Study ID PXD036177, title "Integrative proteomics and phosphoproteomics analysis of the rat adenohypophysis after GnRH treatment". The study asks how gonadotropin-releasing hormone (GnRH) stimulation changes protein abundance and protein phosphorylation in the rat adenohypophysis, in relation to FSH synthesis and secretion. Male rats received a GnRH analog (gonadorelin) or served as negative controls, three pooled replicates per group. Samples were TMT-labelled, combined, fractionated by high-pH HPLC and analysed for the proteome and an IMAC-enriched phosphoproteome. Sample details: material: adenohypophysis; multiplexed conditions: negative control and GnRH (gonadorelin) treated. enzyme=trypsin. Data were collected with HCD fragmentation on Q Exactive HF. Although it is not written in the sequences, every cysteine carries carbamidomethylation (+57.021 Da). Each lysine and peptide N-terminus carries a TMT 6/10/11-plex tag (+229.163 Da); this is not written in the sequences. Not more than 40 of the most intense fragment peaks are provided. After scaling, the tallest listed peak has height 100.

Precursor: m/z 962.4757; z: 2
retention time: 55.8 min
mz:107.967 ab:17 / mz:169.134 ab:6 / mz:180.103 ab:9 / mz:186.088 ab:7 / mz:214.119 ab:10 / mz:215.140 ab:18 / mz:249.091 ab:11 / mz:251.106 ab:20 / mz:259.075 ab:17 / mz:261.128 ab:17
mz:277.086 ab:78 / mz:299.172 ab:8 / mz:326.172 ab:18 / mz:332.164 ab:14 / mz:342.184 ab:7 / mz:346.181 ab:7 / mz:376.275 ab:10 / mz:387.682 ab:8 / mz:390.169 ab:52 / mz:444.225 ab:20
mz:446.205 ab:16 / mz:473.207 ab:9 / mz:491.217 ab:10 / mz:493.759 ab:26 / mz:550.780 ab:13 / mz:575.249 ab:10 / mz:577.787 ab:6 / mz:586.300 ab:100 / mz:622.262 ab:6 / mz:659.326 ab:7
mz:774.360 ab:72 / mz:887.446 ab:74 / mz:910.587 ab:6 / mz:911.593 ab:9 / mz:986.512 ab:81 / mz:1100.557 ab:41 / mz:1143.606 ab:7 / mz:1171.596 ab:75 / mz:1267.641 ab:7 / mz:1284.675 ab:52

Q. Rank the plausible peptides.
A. NNSNDIVNAIM[+15.9949]ELTM [firm]

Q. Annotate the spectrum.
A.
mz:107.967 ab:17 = ? / mz:169.134 ab:6 = ? / mz:180.103 ab:9 = ? / mz:186.088 ab:7 = NA internal / mz:214.119 ab:10 = VN internal / mz:215.140 ab:18 = LT internal / mz:249.091 ab:11 = M[+15.9949]E-CO internal / mz:251.106 ab:20 = y2 / mz:259.075 ab:17 = M[+15.9949]E-H2O internal / mz:261.128 ab:17 = IM[+15.9949] internal
mz:277.086 ab:78 = M[+15.9949]E internal / mz:299.172 ab:8 = NAI internal / mz:326.172 ab:18 = ? / mz:332.164 ab:14 = AIM[+15.9949] internal / mz:342.184 ab:7 = ? / mz:346.181 ab:7 = y3-H2O / mz:376.275 ab:10 = ? / mz:387.682 ab:8 = ? / mz:390.169 ab:52 = IM[+15.9949]E internal / mz:444.225 ab:20 = ?
mz:446.205 ab:16 = NAIM[+15.9949] internal / mz:473.207 ab:9 = ? / mz:491.217 ab:10 = M[+15.9949]ELT internal / mz:493.759 ab:26 = ? / mz:550.780 ab:13 = ? / mz:575.249 ab:10 = ? / mz:577.787 ab:6 = ? / mz:586.300 ab:100 = ? / mz:622.262 ab:6 = y5-H2O / mz:659.326 ab:7 = b4
mz:774.360 ab:72 = b5 / mz:887.446 ab:74 = b6 / mz:910.587 ab:6 = ? / mz:911.593 ab:9 = ? / mz:986.512 ab:81 = b7 / mz:1100.557 ab:41 = b8 / mz:1143.606 ab:7 = a9 / mz:1171.596 ab:75 = b9 / mz:1267.641 ab:7 = b10-NH3 / mz:1284.675 ab:52 = b10

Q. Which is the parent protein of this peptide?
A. Nascent polypeptide associated complex subunit alpha (Naca, M0R9L0), residues 2149 to 2163; number of other genes with the same peptide: 1.

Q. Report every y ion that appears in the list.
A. y2.

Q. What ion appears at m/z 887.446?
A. The peak at m/z 887.446 is the ion b6, which here means the first 6 residues (NNSNDI), charge 1+.